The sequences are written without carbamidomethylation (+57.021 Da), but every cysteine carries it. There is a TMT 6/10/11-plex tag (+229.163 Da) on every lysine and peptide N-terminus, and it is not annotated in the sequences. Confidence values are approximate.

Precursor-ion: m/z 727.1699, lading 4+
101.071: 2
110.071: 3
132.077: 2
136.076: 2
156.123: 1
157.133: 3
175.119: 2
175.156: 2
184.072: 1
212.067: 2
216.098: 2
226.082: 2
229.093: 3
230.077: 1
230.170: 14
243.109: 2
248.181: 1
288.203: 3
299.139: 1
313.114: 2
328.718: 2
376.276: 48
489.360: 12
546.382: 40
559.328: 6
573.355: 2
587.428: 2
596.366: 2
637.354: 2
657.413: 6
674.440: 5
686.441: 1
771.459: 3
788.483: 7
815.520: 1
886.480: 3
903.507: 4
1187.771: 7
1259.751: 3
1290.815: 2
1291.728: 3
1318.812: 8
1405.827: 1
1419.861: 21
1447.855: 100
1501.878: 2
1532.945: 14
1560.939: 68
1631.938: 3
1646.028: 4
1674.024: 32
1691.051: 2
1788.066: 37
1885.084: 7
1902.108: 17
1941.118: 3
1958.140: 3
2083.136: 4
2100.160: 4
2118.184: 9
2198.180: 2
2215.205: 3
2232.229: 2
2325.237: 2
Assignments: 376.28: y1 | 489.36: y2 | 546.38: y3 | 674.44: y4 | 788.48: y5 | 903.51: y6 | 587.43: b1 | 1187.77: b5 | 1318.81: b6 | 1447.86: b7 | 1560.94: b8 | 1674.02: b9 | 1788.07: b10 | 1902.11: b11 | 2118.18: b13 | 2232.23: b14 | 657.41: y4-17 | 771.46: y5-17 | 886.48: y6-17 | 1885.08: b11-17 | 2100.16: b13-18 | 2215.21: b14-17 | 1290.82: a6 | 1419.86: a7 | 1532.95: a8 | 1646.03: a9 | 216.10: int. NT | 229.09: int. NN | 230.08: int. DN | 243.11: int. NQ | 101.07: immonium Q | 230.17: whole tag
Assignment: KKGGEMEILNNTDNQGIK (0.99)
Calculated mass: 2904.6514 Da; Intensity explained: 87%; Cleavages seen: 14 of 17; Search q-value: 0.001; Source protein: Ras GTPase-activating-like protein IQGAP2 (IQGAP2, Q13576); Taxon: Homo sapiens; Precursor neutral mass: 2904.650 Da

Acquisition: Sample organism: Homo sapiens. Conditions of this sample: material: esophageal biopsy; multiplexed: Barrett's esophagus, paired adjacent normal and non-Barrett's control biopsies. Proteolysis was carried out with trypsin. The mass spectrometer used for acquisition was Q Exactive HF-X. These are deconvoluted peaks, so an ion of higher charge, the precursor included, can appear at its 1+ m/z.